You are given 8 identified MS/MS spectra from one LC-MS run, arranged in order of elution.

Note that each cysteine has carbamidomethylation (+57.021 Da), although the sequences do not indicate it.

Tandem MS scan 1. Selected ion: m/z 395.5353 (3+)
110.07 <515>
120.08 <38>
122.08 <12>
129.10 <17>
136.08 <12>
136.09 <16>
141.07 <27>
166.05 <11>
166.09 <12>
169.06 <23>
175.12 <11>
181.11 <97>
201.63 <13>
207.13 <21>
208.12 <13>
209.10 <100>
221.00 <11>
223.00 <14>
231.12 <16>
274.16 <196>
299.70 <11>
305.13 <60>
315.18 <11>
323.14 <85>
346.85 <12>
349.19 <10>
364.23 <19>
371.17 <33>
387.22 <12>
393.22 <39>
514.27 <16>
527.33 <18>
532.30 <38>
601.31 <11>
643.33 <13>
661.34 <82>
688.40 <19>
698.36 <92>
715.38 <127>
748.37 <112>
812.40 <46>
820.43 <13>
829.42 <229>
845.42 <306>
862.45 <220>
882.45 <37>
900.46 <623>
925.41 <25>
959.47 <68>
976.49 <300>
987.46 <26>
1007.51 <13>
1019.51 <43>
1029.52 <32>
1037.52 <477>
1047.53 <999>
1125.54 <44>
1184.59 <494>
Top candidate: HANPSERARF (99%)
Formula: C50H77N19O15; Matched intensity: 61%; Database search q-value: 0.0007; Protein match: Coatomer subunit beta (COPB1, P53618); Location: 236-245; Order not shown by the fragments: P4-R7, A8-R9
Assignments: y9 at 1047.53, imm. H at 110.07, p at 1184.59, y7-17 at 845.42, y8 at 976.49, y7 at 862.45, y6-17 at 748.37, b2 at 209.10, a2 at 181.11, b3 at 323.14, y5-17 at 661.34, y8-17 at 959.47, b3-18 at 305.13, b9 at 1019.51, y3 at 393.22, imm. F at 120.08, y4-17 at 532.30, y9-18 at 1029.52, y1 at 166.09

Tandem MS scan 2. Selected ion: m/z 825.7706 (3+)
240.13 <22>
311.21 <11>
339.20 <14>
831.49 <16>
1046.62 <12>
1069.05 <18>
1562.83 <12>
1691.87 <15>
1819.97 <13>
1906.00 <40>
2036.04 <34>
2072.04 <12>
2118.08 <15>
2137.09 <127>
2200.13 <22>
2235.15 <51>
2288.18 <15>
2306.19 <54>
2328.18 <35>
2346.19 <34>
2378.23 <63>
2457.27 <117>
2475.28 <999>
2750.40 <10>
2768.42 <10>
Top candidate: PAAVTESKEGTEASASKGLEKKEK (90%)
Formula: C104H179N29O40; Matched intensity: 78%; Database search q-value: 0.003; Protein match: Signal peptide peptidase (HM13, Q8TCT9); Location: 354-377; Order not shown by the fragments: E6-S7, G10-A15, S16-K17, G18-K21, E23-K24
Assignments: p at 2475.28, y20 at 2137.09, y23 at 2378.23, y19 at 2036.04, b3 at 240.13, b22 at 2200.13, y20(2+) at 1069.05, y7 at 831.49, y16 at 1691.87, b4 at 339.20, y17 at 1819.97, b21 at 2072.04, y15 at 1562.83, y9 at 1046.62, a4 at 311.21

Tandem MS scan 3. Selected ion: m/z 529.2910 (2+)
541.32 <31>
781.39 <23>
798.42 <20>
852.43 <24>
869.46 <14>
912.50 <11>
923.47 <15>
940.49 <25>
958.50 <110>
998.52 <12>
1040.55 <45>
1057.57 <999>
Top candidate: RLRDQEAAV (90%)
Formula: C43H76N16O15; Matched intensity: 87%; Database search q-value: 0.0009; Protein match: G0/G1 switch protein 2 (G0S2, P27469); Location: 55-63; Order not shown by the fragments: R1-D4, Q5-E6
Assignments: p at 1057.57, b4 at 541.32, b8 at 940.49, b7-17 at 852.43, b6-17 at 781.39, b6 at 798.42, b8-17 at 923.47, b7 at 869.46, a8 at 912.50

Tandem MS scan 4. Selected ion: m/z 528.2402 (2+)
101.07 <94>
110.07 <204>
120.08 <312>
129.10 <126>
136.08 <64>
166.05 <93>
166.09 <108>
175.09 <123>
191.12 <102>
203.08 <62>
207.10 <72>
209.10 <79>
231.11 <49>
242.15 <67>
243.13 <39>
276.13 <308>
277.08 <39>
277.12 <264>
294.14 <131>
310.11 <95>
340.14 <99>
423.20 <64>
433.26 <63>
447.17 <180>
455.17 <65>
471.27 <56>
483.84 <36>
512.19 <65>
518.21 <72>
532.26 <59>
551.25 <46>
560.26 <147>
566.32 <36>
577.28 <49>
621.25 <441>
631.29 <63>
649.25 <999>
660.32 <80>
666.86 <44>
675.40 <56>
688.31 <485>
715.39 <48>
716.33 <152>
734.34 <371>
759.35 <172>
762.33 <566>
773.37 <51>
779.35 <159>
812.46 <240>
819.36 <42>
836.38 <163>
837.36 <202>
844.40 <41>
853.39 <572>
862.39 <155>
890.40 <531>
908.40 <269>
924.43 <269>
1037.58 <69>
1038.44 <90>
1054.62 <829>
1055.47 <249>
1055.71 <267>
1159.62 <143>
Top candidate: MAHDGHIQF (99%)
Formula: C46H66N14O13S; Matched intensity: 59%; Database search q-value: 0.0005; Protein match: Zinc finger SWIM domain-containing protein 6 (ZSWIM6, Q9HCJ5); Location: 1181-1189; Order not shown by the fragments: none
Assignments: b6 at 649.25, y7 at 853.39, b7 at 762.33, b8 at 890.40, a6 at 621.25, a7 at 734.34, imm. F at 120.08, y2-18 at 276.13, y8 at 924.43, y2-17 at 277.12, p at 1055.47, imm. H at 110.07, internal-HDGH at 447.17, a8 at 862.39, y6 at 716.33, y2 at 294.14, a2 at 175.09, y1 at 166.09, b3 at 340.14, internal-HDG at 310.11, imm. Q at 101.07, internal-AH at 209.10, internal-IQ at 242.15, b5 at 512.19, b4 at 455.17, internal-DGHI at 423.20, b2 at 203.08

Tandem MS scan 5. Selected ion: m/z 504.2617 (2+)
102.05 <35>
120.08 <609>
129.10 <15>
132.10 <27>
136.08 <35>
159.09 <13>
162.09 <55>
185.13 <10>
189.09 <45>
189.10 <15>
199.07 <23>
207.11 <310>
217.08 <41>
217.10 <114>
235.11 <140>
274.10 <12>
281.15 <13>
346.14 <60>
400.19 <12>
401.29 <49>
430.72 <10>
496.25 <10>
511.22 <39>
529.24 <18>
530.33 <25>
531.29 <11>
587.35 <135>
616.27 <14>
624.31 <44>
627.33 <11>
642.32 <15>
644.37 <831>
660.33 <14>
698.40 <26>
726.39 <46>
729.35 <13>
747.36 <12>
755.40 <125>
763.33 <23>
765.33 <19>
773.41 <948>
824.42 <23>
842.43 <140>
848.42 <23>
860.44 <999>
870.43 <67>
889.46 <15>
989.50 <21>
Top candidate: FSEGGERLL (99%)
Formula: C44H70N12O15; Matched intensity: 89%; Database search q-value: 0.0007; Protein match: mRNA decay activator protein ZFP36L1 (ZFP36L1, Q07352); Location: 91-99; Order not shown by the fragments: none
Assignments: y8 at 860.44, y7 at 773.41, y6 at 644.37, imm. F at 120.08, a2 at 207.11, b2 at 235.11, y8-18 at 842.43, y5 at 587.35, y7-18 at 755.40, b2-18 at 217.10, b3-18 at 346.14, y3 at 401.29, internal-SE-28 at 189.09, internal-SE at 217.08, imm. E at 102.05, y1 at 132.10, y4 at 530.33, internal-SE-18 at 199.07, b7 at 763.33, internal-SEG at 274.10, internal-GGER at 400.19, y8(2+) at 430.72

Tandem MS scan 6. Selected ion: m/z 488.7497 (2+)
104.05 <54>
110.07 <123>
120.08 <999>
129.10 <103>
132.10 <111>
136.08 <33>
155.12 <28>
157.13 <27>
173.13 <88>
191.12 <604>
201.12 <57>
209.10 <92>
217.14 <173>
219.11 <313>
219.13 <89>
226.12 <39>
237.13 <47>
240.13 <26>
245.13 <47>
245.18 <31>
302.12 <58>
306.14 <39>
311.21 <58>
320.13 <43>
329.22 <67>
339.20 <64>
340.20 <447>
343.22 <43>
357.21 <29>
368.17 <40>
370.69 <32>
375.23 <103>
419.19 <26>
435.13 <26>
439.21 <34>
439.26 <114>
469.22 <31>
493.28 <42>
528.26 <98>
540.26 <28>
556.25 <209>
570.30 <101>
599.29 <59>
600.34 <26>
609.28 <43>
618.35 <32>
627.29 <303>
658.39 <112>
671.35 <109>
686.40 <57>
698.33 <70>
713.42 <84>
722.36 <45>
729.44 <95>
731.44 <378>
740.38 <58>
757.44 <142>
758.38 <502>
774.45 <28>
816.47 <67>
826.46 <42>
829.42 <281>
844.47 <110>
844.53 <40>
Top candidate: FASTMVHAL (99%)
Formula: C44H69N11O12S; Matched intensity: 57%; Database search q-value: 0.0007; Protein match: Protein VAC14 homolog (VAC14, Q08AM6); Location: 581-589; Order not shown by the fragments: H7-A8
Assignments: imm. F at 120.08, a2 at 191.12, y7 at 758.38, y3 at 340.20, b2 at 219.11, y8 at 829.42, imm. H at 110.07, y4 at 439.26, y1 at 132.10, y6 at 671.35, y5 at 570.30, internal-HA at 209.10, internal-STM-18 at 302.12, y7-18 at 740.38, imm. M at 104.05, internal-VH at 237.13, internal-STM at 320.13, internal-MVH at 368.17, b3 at 306.14, internal-MVHA at 439.21, y7-18(2+) at 370.69, internal-TMVH at 469.22, internal-STMV at 419.19

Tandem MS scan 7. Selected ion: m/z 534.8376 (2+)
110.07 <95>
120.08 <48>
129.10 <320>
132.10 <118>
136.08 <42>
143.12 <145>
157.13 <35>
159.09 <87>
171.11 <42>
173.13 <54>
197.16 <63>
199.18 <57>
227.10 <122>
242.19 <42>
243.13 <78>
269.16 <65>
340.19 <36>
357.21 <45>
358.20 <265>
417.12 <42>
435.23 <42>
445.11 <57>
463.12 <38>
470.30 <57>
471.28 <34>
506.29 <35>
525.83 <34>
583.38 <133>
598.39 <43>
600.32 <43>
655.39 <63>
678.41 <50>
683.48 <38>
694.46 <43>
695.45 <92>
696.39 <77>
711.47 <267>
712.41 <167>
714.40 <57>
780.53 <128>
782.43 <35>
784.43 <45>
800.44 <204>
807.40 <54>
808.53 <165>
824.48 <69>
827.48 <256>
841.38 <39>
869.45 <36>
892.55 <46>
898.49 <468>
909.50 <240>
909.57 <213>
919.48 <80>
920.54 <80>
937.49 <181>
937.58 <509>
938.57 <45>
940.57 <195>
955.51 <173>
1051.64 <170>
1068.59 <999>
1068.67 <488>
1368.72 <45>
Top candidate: KLLKDLPEL (99%)
Formula: C50H89N11O14; Matched intensity: 40%; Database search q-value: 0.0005; Protein match: Programmed cell death protein 4 (PDCD4, Q53EL6); Location: 242-250; Order not shown by the fragments: K4-D5
Assignments: b8 at 937.58, p at 1068.67, b6 at 711.47, y3 at 358.20, y7 at 827.48, a8 at 909.57, y8 at 940.57, b7 at 808.53, a7 at 780.53, y1 at 132.10, b8-17 at 920.54, y2-18 at 243.13, y6-18 at 696.39, y6 at 714.40, internal-LLKD at 470.30, internal-LKD at 357.21, b5 at 598.39, b6-17 at 694.46, b2 at 242.19, a6 at 683.48, y3-18 at 340.19, y4 at 471.28, p-18(2+) at 525.83

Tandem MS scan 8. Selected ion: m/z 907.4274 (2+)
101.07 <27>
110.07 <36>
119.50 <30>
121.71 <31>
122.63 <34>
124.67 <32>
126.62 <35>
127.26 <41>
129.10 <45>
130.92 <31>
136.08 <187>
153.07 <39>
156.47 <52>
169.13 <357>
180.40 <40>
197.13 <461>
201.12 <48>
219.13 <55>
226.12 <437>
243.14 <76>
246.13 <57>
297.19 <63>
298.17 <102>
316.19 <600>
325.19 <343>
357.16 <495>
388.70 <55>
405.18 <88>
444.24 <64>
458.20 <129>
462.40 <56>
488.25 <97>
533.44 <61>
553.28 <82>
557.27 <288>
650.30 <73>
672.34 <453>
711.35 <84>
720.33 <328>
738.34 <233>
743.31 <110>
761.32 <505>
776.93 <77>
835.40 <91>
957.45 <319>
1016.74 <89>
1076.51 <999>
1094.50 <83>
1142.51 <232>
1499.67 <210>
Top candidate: YSYPQVPGSYPMQPVT (90%)
Formula: C84H120N18O25S; Matched intensity: 71%; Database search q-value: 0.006; Protein match: RNA-binding protein EWS (EWSR1, Q01844); Location: 170-185; Order not shown by the fragments: Y1-V6, G8-Y10, P11-M12, V15-T16
Assignments: y10 at 1076.51, y3 at 316.19, internal-PMQ at 357.16, internal-VP at 197.13, y6 at 672.34, internal-PQ at 226.12, internal-VP-28 at 169.13, internal-PQV at 325.19, b6-18 at 720.33, y5-18 at 557.27, b6 at 738.34, b10 at 1142.51, imm. Y at 136.08, y3-18 at 298.17, internal-YPQV at 488.25, b7 at 835.40, internal-PGSY at 405.18, internal-PMQPV at 553.28, y4 at 444.24, y2 at 219.13, y2-18 at 201.12, imm. Q at 101.07

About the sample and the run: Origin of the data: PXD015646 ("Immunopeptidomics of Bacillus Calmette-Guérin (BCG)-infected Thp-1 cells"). The sample: organism: Homo sapiens infected with Mycobacterium bovis BCG; strain: THP-1; material: macrophage-like cells (PMA-differentiated); treatment: infection with BCG-GFP; extract: HLA class I-bound peptides (W6/32 immunoprecipitation); fraction: pooled odd HPLC fractions. Sample preparation did not include digestion with a protease. What were the spectra measured on? Orbitrap Fusion Lumos.